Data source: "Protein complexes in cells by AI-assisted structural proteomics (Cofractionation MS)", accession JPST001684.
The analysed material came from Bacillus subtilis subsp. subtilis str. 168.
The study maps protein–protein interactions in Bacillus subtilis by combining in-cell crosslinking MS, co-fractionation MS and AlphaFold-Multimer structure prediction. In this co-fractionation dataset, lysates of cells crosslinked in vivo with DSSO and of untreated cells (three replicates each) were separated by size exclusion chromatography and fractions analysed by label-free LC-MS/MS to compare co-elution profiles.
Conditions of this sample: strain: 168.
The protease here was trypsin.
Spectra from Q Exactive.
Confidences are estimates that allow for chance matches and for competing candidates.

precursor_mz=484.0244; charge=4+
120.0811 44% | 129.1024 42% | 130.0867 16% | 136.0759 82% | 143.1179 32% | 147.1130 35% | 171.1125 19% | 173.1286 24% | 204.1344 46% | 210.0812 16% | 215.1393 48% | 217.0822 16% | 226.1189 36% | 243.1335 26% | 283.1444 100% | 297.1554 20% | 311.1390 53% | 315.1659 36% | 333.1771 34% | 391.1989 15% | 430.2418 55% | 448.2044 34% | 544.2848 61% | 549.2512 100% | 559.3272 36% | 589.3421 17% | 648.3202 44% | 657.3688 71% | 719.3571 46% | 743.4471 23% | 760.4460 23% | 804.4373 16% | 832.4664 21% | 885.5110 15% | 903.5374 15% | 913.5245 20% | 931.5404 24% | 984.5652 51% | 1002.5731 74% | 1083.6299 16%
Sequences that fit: {"EIVKHPGAVAVLAVTDEGK": "99%"}
Chemical formula: C86H145N23O27
Precursor error: +0.2 ppm
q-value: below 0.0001
From protein: ADP-ribose pyrophosphatase (nudF, P54570)
Protein positions: 38-56
Marked peaks: y1-H2O 129.1024 | y1-NH3 130.0867 | internal-AV-CO 143.1179 | y1 147.1130 | internal-AV 171.1125 | y2 204.1344 | a2 215.1393 | internal-TD 217.0822 | internal-PGA 226.1189 | b2 243.1335 | y3-H2O 315.1659 | y3 333.1771 | y4 448.2044 | y5 549.2512 | b5-H2O 589.3421 | y6 648.3202 | y7 719.3571 | b15^2 743.4471 | b8 832.4664 | a9 903.5374 | b9-H2O 913.5245 | b9 931.5404 | b10-H2O 984.5652 | b10 1002.5731 | b11-H2O 1083.6299